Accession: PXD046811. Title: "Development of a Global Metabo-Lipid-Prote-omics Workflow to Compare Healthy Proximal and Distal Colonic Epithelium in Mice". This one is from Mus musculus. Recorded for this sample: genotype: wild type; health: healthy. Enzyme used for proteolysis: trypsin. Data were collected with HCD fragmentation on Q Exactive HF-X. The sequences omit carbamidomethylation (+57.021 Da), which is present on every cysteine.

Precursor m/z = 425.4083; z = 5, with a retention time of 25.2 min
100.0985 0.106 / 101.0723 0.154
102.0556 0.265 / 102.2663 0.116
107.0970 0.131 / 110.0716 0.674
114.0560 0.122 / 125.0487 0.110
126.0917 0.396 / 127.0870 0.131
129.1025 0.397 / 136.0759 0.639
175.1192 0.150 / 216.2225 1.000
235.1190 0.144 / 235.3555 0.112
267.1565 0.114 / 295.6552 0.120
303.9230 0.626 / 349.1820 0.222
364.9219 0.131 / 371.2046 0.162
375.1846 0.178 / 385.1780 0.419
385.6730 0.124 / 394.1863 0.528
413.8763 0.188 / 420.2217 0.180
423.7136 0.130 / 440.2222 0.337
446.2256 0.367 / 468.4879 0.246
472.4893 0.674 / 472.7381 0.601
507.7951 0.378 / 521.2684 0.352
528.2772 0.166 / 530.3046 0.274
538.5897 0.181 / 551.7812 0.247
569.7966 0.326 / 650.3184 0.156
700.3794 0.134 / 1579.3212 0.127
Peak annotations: y1 +R = 175.1192; y3 +SS = 349.1820; y4 +A = 420.2217; y5 +T = 521.2684; y6 +E = 650.3184; y10^2 = 551.7812; y11^3 +H = 413.8763; b6^2 = 394.1863; b11^3 = 446.2256; b6-H2O^2 = 385.1780; b6-NH3^2 = 385.6730; a1 = 102.0556; immonium H = 110.0716
Leading candidate: ERKEEDPHTTLHETASSR, 99%
Calculated mass: 2122.0039 Da; Bonds covered: 9 of 17; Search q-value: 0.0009; Observed mass: 2122.005 Da; Residues the ladder does not order: E1-D6, T9-L11